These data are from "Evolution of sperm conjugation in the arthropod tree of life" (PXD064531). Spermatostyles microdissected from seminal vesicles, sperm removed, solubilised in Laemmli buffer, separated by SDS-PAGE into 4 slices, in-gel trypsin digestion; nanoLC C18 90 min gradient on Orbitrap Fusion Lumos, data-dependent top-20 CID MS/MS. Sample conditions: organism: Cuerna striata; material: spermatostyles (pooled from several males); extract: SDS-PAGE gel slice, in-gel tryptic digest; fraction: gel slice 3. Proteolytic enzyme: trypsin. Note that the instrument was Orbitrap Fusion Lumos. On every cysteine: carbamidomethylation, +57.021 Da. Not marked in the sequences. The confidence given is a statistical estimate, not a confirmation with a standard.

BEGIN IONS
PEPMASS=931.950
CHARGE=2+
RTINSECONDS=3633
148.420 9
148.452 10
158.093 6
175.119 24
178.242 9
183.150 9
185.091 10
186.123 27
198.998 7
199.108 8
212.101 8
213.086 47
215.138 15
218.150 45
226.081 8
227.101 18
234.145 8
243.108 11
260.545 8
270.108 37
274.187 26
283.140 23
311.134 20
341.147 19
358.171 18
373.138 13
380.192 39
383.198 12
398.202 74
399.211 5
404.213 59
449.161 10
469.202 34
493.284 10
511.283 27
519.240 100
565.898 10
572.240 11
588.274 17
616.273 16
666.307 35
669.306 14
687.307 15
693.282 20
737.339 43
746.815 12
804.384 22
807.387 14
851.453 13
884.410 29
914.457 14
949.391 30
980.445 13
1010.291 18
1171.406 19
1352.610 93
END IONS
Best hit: IPDGKPENQFAFN[Deamidated]GEAK
Probability: 99%
Other possibilities: nothing close
Elemental formula: C83H123N21O28
Calculated mass: 1861.8846 Da
Matched intensity: 50%
Bonds covered: 7 of 16
Source protein: Inorganic pyrophosphatase (g.23626, A0A1B6EPR7)
Fragment assignments: 218.15 y_2, 404.21 y_4, 519.24 y_5, 666.31 y_6, 737.34 y_7, 884.41 y_8, 1352.61 y_12, 511.28 b_5, 183.15 a_2, 270.11 PDG internal, 341.15 PEN internal, 398.20 PDGK internal, 469.20 PENQ internal, 616.27 PENQF internal, 687.31 PENQFA internal